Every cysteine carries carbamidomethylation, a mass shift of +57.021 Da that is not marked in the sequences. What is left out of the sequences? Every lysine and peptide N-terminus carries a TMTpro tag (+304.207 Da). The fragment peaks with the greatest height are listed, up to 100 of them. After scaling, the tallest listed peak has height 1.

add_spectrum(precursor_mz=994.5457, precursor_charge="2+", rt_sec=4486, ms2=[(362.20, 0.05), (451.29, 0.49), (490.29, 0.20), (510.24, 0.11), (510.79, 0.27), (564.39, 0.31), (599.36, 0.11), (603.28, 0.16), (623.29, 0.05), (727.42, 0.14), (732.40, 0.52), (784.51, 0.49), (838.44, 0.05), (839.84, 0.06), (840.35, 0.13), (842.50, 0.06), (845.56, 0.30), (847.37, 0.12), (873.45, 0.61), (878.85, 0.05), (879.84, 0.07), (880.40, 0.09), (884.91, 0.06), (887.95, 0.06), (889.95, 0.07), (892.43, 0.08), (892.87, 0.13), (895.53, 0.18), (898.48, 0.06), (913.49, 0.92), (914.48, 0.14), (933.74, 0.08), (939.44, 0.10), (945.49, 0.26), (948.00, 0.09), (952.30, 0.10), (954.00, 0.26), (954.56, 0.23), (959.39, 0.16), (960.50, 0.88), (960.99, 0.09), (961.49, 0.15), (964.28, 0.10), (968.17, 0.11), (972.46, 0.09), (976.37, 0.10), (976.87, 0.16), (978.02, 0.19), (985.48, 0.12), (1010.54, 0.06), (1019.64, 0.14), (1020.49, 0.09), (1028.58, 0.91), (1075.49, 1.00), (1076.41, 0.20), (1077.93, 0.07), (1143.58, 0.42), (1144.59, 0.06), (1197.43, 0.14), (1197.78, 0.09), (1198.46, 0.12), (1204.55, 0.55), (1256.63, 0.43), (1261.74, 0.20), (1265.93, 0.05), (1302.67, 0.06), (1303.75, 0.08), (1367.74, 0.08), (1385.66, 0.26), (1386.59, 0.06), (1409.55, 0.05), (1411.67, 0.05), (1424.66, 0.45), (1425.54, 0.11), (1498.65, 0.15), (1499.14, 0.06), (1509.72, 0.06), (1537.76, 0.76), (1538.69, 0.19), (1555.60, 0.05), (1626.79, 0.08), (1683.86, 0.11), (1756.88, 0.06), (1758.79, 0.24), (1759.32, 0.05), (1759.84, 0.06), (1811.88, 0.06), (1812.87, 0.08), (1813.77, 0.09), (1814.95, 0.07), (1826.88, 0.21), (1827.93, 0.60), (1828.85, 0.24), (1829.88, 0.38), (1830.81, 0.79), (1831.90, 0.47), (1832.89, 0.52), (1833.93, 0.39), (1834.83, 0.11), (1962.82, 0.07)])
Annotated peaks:
ion	m/z
b1	362.20
y1	451.29
b2	490.29
y2	564.39
b3	603.28
y3	727.42
b4	732.40
y4	784.51
b5	845.56
y5-H2O	895.53
y5	913.49
y5 isotope	914.48
b6	960.50
precursor-H2O++	985.48
y6-H2O	1010.54
y6	1028.58
b7	1075.49
b7 isotope	1076.41
y7	1143.58
y7 isotope	1144.59
b8	1204.55
y8	1256.63
b9	1261.74
y9-H2O	1367.74
y9	1385.66
y9 isotope	1386.59
b10	1424.66
b10 isotope	1425.54
y10	1498.65
a11	1509.72
b11	1537.76
b11 isotope	1538.69
y11	1626.79
Assignment: GQLELDDEGYLK
Match confidence: almost certain, 99%
Mods: only the fixed ones
Theoretical neutral mass: 1987.0759 Da
Matched intensity: 52%
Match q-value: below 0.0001
Observed mass: 1987.077 Da
Order not fixed by the main ion series: none

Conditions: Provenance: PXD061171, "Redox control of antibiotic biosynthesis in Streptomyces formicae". The biological material was derived from Streptomyces formicae. Recorded for this sample: material: whole-cell biomass; medium: SFM agar; time: 5 days growth. The digest was prepared with trypsin. Spectra were recorded on Orbitrap Eclipse using CID fragmentation. Fragments were measured at unit resolution, so match them within 0.5 m/z.